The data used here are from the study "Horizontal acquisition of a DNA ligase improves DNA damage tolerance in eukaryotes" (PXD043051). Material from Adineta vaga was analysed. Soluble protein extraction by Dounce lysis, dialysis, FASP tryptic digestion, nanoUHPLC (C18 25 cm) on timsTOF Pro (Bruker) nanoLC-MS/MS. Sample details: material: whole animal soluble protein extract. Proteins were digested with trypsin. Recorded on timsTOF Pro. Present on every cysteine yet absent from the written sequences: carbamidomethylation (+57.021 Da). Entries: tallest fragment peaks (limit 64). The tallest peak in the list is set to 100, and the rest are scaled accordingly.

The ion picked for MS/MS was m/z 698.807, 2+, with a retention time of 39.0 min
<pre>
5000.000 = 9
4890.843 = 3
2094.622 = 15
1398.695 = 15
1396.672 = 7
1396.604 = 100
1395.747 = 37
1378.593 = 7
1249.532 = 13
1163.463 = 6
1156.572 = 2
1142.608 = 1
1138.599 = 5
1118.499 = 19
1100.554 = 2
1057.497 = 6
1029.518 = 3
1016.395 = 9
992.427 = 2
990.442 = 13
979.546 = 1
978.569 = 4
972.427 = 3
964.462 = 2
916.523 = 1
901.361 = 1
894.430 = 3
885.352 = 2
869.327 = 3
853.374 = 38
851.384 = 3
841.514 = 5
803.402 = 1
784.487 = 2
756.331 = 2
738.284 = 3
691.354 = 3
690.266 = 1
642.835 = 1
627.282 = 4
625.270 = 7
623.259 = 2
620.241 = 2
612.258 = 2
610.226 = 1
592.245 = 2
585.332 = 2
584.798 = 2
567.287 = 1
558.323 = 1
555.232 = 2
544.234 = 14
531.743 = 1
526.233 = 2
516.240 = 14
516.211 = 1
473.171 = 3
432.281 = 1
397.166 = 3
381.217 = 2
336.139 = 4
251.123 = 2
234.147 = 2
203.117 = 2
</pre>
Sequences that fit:
- FMGAHPEMDFSK	very high
PTMs: none; Monoisotopic mass: 1395.5951 Da; Order not shown by the fragments: S11-K12
Fragment assignments:
<pre>
5000.000 = 9 none
4890.843 = 3 none
2094.622 = 15 none
1398.695 = 15 none
1396.672 = 7 none
1396.604 = 100 parent
1395.747 = 37 none
1378.593 = 7 none
1249.532 = 13 y11
1163.463 = 6 b10
1156.572 = 2 none
1142.608 = 1 none
1138.599 = 5 none
1118.499 = 19 y10
1100.554 = 2 none
1057.497 = 6 none
1029.518 = 3 none
1016.395 = 9 b9
992.427 = 2 none
990.442 = 13 y8
979.546 = 1 none
978.569 = 4 none
972.427 = 3 y8-H2O
964.462 = 2 none
916.523 = 1 none
901.361 = 1 b8
894.430 = 3 none
885.352 = 2 none
869.327 = 3 none
853.374 = 38 y7
851.384 = 3 none
841.514 = 5 none
803.402 = 1 none
784.487 = 2 none
756.331 = 2 y6
738.284 = 3 none
691.354 = 3 none
690.266 = 1 none
642.835 = 1 none
627.282 = 4 y5
625.270 = 7 y11²⁺
623.259 = 2 none
620.241 = 2 int. PEMDF
612.258 = 2 none
610.226 = 1 none
592.245 = 2 none
585.332 = 2 none
584.798 = 2 none
567.287 = 1 none
558.323 = 1 none
555.232 = 2 none
544.234 = 14 b5
531.743 = 1 none
526.233 = 2 b5-H2O
516.240 = 14 a5
516.211 = 1 none
473.171 = 3 int. PEMD
432.281 = 1 none
397.166 = 3 int. MGAH
381.217 = 2 y3
336.139 = 4 b3
251.123 = 2 a2
234.147 = 2 y2
203.117 = 2 none
</pre>